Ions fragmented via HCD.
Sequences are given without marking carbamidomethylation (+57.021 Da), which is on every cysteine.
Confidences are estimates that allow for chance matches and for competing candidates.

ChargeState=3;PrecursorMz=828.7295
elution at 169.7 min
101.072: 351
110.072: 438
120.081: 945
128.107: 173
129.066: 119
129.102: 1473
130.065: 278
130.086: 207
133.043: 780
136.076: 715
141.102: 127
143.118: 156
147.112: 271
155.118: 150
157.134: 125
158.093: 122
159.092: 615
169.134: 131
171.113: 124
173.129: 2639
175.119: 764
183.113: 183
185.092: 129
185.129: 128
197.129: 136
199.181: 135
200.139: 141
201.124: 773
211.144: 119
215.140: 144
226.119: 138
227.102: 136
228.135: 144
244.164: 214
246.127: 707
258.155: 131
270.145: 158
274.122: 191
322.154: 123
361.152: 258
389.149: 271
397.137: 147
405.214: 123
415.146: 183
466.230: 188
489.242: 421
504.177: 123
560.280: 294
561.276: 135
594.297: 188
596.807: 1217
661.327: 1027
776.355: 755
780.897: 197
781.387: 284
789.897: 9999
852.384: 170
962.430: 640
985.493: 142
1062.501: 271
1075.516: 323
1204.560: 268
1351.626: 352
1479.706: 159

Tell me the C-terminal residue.
R, that is, arginine.

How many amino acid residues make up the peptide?
21 residues in total.

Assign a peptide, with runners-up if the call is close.
TVCLDDTTVKFEIWDTAGQER
P(correct): 99%

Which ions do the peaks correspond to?
175.12: y1; 489.24: y4; 560.28: y5; 661.33: y6; 776.36: y7; 962.43: y8; 1075.52: y9; 1204.56: y10; 1351.63: y11; 1479.71: y12; 789.90: y13++; 1062.50: y18++; 201.12: b2; 361.15: b3; 158.09: y1-NH3; 780.90: y13-H2O++; 781.39: y13-NH3++; 183.11: b2-H2O; 173.13: a2; 129.07: internal AG; 246.13: internal CL-CO; 274.12: internal CL; 389.15: internal CLD; 405.21: internal KFE; 504.18: internal CLDD; 101.07: imm. Q; 120.08: imm. F; 133.04: imm. C(cam); 159.09: imm. W

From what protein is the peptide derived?
Ras-related protein Rab-5A (RAB5A, P20339), residues 61 to 81 (not unique: other genes encoding it, 1).